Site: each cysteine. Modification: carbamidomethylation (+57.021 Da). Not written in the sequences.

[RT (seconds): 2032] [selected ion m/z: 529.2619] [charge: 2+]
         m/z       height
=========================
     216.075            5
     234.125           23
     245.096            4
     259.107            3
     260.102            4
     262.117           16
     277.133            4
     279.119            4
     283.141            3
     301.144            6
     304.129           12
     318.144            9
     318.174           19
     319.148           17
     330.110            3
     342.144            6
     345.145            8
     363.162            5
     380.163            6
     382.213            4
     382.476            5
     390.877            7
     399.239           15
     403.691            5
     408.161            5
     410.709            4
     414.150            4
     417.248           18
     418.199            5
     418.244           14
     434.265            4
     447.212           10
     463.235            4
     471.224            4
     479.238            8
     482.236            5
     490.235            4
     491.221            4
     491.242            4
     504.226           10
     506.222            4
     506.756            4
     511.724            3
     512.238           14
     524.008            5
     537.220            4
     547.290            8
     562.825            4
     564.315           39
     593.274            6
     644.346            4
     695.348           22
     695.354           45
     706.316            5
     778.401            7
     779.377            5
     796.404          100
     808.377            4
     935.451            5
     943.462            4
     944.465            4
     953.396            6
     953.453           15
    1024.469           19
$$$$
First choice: NFTMFVNGK, probability 0.99
Mods: none; Formula: C48H72N12O13S; Precursor mass error: +2.8 ppm; Backbone bonds with an ion: 6 of 8; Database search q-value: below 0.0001; Neutral mass: 1056.509 Da; Residues whose order the peaks leave open: N7-K9
Fragment ions: {"a2": 234.125, "b2-NH3": 245.096, "b2": 262.117, "y3": 318.174, "b3": 363.162, "internal FTM": 380.163, "y4": 417.248, "y8-H2O++": 463.235, "y5-NH3": 547.290, "y5": 564.315, "y6": 695.354, "y7-H2O": 778.401, "y7-NH3": 779.377, "y7": 796.404, "y8": 943.462, "y8 M+1": 944.465}

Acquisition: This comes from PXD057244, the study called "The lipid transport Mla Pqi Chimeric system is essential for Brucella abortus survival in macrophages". The biological source of the sample is Brucella abortus. Recorded for this sample: material: cell lysate; extract: Strep-tag affinity pull-down of MpcA (MagStrep XT beads). Digestion: trypsin. Analysis was carried out on timsTOF Pro.